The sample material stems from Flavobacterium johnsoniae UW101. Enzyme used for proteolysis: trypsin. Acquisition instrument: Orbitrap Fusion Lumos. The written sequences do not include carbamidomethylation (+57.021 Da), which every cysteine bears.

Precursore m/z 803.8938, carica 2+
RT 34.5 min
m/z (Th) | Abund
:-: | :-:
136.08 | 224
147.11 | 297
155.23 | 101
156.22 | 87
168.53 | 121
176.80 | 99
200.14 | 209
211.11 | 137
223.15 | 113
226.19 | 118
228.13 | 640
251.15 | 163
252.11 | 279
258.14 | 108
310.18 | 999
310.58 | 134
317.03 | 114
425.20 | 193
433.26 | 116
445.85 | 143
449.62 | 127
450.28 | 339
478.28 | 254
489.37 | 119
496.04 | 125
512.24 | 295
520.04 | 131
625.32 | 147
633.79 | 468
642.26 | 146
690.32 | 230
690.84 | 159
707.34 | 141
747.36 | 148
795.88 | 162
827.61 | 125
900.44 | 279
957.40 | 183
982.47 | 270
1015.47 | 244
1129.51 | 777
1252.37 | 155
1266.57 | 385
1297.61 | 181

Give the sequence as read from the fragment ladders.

At charge 2+, a precursor m/z of 803.8938 gives a neutral mass of 1605.773 Da.

Here is the y series, read from the C-terminus and starting from water plus a proton (19.018):
y1 147.11: +128.09 = K
y2 310.18: +163.07 = Y
y3 425.20: +115.02 = D
y4 512.24: +87.04 = S
y5 625.32: +113.08 = L/I
y7 900.44: +275.12 = a gap (could be F + Q, or K + M(+15.99), in either order)
y8 1015.47: +115.03 = D
y9 1129.51: +114.04 = N
y10 1266.57: +137.06 = H
Spacing between the final y ion and MH+: 340.21 = a gap, not read here

b ladder (N-terminus first), start = proton (1.007):
b2 228.13: +227.12 = a gap (could be A + R, or L/I + N, or Q + V, in either order)
b4 478.28: +250.15 = a gap (could be H + L/I, in either order)
b6 707.34: +229.06 = a gap (could be D + N, in either order)
b8 982.47: +275.13 = a gap (could be F + Q, or K + M(+15.99), in either order)
b ion 1297.61: +315.14 = a gap (could be E + W, in either order)
Delta (MH+ - H2O - last b): 291.16 = a gap (could be K + Y, in either order)

Between the cleavages of b 228.13 and y 1266.57, by the precursor mass: 113.09 = L/I

Reading, N- to C-terminus: {227.12}LHND{275.13}LSDYK (unresolved stretches are given as masses). Leu and Ile weigh the same, so both are written L.

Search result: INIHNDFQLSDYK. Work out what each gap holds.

IN accounts for the 227.12 gap (calc. 227.127).
FQ accounts for the 275.13 gap (calc. 275.127).
The whole peptide comes to 1605.779 Da, against 1605.773 measured.

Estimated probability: 99%
Ion assignments:
* 136.08 = imm(Y)
* 147.11 = y1
* 200.14 = a2
* 211.11 = b2-NH3
* 223.15 = internal-IH-CO
* 228.13 = b2
* 251.15 = internal-IH
* 252.11 = internal-HN
* 310.18 = y2
* 425.20 = y3
* 450.28 = a4
* 478.28 = b4
* 512.24 = y4
* 625.32 = y5
* 633.79 = y10++
* 690.32 = y11++
* 707.34 = b6
* 747.36 = y12++
* 900.44 = y7
* 982.47 = b8
* 1015.47 = y8
* 1129.51 = y9
* 1266.57 = y10
* 1297.61 = b11